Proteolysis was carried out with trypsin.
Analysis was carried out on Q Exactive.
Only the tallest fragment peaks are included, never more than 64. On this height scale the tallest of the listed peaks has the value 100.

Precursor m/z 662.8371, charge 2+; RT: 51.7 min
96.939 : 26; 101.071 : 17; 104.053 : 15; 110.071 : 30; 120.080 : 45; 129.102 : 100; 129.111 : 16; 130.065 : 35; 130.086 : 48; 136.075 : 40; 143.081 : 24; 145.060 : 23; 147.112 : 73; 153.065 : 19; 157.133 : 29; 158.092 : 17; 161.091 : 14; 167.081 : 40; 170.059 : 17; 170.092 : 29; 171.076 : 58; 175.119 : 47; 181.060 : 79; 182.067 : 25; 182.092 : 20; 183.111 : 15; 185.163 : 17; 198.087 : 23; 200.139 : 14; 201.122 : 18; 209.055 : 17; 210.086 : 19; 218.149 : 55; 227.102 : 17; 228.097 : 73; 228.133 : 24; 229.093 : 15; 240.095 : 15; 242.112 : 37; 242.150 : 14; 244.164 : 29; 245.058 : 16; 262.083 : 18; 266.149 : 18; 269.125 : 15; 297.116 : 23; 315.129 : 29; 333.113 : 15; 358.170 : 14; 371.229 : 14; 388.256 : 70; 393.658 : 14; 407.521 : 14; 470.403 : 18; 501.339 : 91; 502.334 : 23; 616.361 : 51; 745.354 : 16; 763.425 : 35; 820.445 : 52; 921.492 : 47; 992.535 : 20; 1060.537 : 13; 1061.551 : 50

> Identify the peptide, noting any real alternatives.
GSTSATGFN[Deamidated]IGLAK, probability 0.99

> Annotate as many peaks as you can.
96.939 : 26 ?; 101.071 : 17 ?; 104.053 : 15 ?; 110.071 : 30 ?; 120.080 : 45 immonium F; 129.102 : 100 y1-H2O; 129.111 : 16 ?; 130.065 : 35 ?; 130.086 : 48 y1-NH3; 136.075 : 40 ?; 143.081 : 24 ?; 145.060 : 23 b2; 147.112 : 73 y1; 153.065 : 19 ?; 157.133 : 29 ?; 158.092 : 17 ?; 161.091 : 14 ?; 167.081 : 40 ?; 170.059 : 17 ?; 170.092 : 29 ?; 171.076 : 58 ?; 175.119 : 47 ?; 181.060 : 79 ?; 182.067 : 25 ?; 182.092 : 20 ?; 183.111 : 15 ?; 185.163 : 17 ?; 198.087 : 23 ?; 200.139 : 14 y2-H2O; 201.122 : 18 y2-NH3; 209.055 : 17 ?; 210.086 : 19 ?; 218.149 : 55 y2; 227.102 : 17 ?; 228.097 : 73 b3-H2O; 228.133 : 24 ?; 229.093 : 15 ?; 240.095 : 15 ?; 242.112 : 37 ?; 242.150 : 14 internal-GLA; 244.164 : 29 ?; 245.058 : 16 ?; 262.083 : 18 ?; 266.149 : 18 ?; 269.125 : 15 ?; 297.116 : 23 ?; 315.129 : 29 b4-H2O; 333.113 : 15 ?; 358.170 : 14 ?; 371.229 : 14 y4-NH3; 388.256 : 70 y4; 393.658 : 14 ?; 407.521 : 14 ?; 470.403 : 18 ?; 501.339 : 91 y5; 502.334 : 23 ?; 616.361 : 51 y6; 745.354 : 16 ?; 763.425 : 35 y7; 820.445 : 52 y8; 921.492 : 47 y9; 992.535 : 20 y10; 1060.537 : 13 ?; 1061.551 : 50 y11-H2O

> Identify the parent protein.
Rhamnogalacturonan lyase domain-containing protein (NITMOv2_3655, A0A0K2GHF5), residues 156 to 169.